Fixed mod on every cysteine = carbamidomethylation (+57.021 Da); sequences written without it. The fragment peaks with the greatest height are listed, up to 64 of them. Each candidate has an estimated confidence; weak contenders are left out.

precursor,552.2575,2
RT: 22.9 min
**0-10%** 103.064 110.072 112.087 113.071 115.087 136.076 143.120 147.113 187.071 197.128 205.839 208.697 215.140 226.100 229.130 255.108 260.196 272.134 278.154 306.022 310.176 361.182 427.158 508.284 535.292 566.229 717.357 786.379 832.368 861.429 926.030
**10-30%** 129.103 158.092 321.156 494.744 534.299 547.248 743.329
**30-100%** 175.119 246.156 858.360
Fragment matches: 112.087 [Imm-R-NH3] | 158.092 [y1-NH3] | 175.119 [y1] | 187.071 [int. GE] | 229.130 [y2-NH3] | 246.156 [y2] | 255.108 [b2-NH3] | 272.134 [b2] | 361.182 [y3] | 427.158 [b4-NH3] | 494.744 [y9++] | 547.248 [y5] | 717.357 [y7] | 743.329 [b7] | 832.368 [y8] | 858.360 [b8]
Proposed sequence: DRDGLGEDAR (confidence 99%)
Mods: none
Formula: C42H70N16O19
Calculated mass: 1102.5003 Da
Intensity explained: 66%
Protein's organism: Homo sapiens
Residues the ladder does not order: G4-L5, G6-E7

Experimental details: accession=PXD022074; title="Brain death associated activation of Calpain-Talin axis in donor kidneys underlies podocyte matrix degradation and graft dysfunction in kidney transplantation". Material from Homo sapiens was analysed. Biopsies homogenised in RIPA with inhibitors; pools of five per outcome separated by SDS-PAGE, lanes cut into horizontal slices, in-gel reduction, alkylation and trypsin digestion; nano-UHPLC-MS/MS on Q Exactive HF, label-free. Experimental condition: run type: fraction series; material: kidney cortex biopsy, pooled; fraction: gel slice 07. Peptides were generated by digestion with trypsin. These spectra were measured on Q Exactive HF.